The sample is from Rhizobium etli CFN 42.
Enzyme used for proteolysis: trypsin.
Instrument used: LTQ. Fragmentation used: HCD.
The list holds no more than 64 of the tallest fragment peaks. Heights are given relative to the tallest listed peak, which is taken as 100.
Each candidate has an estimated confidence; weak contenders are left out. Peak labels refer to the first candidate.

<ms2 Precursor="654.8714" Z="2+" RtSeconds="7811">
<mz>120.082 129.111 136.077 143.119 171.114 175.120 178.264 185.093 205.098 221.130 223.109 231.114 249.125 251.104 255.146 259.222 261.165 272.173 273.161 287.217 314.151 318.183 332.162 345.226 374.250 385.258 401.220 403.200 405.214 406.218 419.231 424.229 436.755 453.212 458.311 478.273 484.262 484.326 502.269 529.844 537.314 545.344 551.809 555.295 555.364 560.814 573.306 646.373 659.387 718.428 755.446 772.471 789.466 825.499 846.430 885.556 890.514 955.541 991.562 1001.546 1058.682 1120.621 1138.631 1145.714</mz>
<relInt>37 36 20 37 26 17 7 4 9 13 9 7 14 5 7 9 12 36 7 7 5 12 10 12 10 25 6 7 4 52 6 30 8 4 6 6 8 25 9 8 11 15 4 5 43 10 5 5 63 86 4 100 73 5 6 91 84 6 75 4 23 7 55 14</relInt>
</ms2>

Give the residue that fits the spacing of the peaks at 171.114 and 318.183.
Spacing 147.069 -> phenylalanine (F), residue mass 147.068.

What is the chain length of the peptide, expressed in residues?
Residues: 12.

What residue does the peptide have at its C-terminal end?
It is arginine (R).

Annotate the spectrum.
* 120.082 = imm(F)
* 136.077 = imm(Y)
* 143.119 = a2
* 171.114 = b2
* 175.120 = y1
* 221.130 = int(FT-CO)
* 231.114 = int(FT-H2O)
* 249.125 = int(FT)
* 255.146 = y2-NH3
* 272.173 = y2
* 318.183 = b3
* 385.258 = y3
* 401.220 = b4-H2O
* 405.214 = int(AYAV)
* 419.231 = b4
* 436.755 = y8-H2O++
* 484.326 = y4
* 502.269 = b5-H2O
* 555.364 = y5
* 560.814 = y10-H2O++
* 573.306 = b6-H2O
* 718.428 = y6
* 789.466 = y7
* 890.514 = y8
* 991.562 = y9
* 1120.621 = y10-H2O
* 1138.631 = y10

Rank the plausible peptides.
- AVFTTAYAVIPR 99%